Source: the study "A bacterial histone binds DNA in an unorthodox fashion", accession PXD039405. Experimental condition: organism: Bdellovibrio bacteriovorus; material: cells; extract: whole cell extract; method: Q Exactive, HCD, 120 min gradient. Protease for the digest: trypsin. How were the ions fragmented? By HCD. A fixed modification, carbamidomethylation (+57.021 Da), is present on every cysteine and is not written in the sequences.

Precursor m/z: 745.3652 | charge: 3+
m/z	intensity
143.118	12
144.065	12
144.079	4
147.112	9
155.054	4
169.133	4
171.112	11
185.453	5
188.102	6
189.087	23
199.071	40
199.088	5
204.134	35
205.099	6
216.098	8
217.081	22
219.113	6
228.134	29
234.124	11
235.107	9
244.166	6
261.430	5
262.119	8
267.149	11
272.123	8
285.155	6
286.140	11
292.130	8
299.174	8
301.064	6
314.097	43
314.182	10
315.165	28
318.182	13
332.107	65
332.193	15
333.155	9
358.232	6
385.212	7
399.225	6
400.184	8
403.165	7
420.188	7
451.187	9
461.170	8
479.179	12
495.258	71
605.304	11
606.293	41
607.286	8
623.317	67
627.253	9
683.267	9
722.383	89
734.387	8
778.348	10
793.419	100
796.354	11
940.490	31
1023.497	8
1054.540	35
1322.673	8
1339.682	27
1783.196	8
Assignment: N[Deamidated]TDFFGLVDGLNFAVQYQGK
Confidence in the match: confident
Also possible: none close
Modified residues: deamidation on N1; Explained intensity: 85%; Bond coverage: 15 of 19; Taxon: Escherichia coli; Observed mass: 2233.074 Da
Peak assignments: internal-GL-28 at 143.118; y1 at 147.112; internal-GL at 171.112; a2 at 189.087; b2-18 at 199.071; y2 at 204.134; internal-FG at 205.099; b2 at 217.081; internal-FA at 219.113; internal-LN at 228.134; internal-NF-28 at 234.124; internal-NF at 262.119; internal-VDG at 272.123; internal-GLN at 285.155; internal-DGL at 286.140; internal-QY at 292.130; internal-AVQ at 299.174; b3-18 at 314.097; y3-18 at 314.182; y3-17 at 315.165; internal-FGL at 318.182; b3 at 332.107; y3 at 332.193; internal-NFA at 333.155; internal-GLVD at 385.212; internal-DGLN at 400.184; internal-QYQ at 420.188; b4-18 at 461.170; b4 at 479.179; y4 at 495.258; y5-17 at 606.293; y5 at 623.317; b6 at 683.267; y6 at 722.383; b7-18 at 778.348; y7 at 793.419; b7 at 796.354; y8 at 940.490; y9 at 1054.540; y12 at 1339.682